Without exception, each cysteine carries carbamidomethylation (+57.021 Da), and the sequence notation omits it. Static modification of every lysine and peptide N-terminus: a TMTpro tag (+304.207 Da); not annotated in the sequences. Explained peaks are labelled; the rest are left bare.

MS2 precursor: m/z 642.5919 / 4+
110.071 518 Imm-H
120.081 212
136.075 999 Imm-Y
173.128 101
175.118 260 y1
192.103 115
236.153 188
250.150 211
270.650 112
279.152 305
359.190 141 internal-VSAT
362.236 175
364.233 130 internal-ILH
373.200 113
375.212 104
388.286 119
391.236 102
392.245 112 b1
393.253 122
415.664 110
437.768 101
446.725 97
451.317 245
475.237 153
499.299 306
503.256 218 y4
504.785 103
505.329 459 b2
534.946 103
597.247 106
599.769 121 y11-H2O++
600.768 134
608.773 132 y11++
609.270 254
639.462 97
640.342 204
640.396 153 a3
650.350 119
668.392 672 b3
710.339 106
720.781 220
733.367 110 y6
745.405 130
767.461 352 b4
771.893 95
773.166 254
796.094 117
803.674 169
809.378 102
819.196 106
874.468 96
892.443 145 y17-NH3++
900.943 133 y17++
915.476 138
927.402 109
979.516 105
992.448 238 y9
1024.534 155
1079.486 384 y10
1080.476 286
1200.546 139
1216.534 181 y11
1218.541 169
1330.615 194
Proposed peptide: SLYVSATVILHSGSDMVQAER
Posterior probability: 99%
Molecular formula: C105[13C]7H184N28[15N]2O36S | Theoretical neutral mass: 2566.3386 Da | Mass error: -0.0 ppm | Backbone bonds with an ion: 10 of 20 | Protein match: Complement C3 (C3, P01024) | Organism: Homo sapiens | Observed mass: 2566.338 Da | Order not shown by the fragments: S5-L10, G13-D15, M16-V17, Q18-E20

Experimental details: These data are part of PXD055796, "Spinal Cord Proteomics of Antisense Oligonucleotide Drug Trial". Source species: Homo sapiens. Conditions of this sample: run type: fraction series; material: spinal cord tissue; extract: high-pH reversed-phase peptide fraction; fraction: 06. The protease here was trypsin. Instrument: Orbitrap Astral (fragmentation by HCD).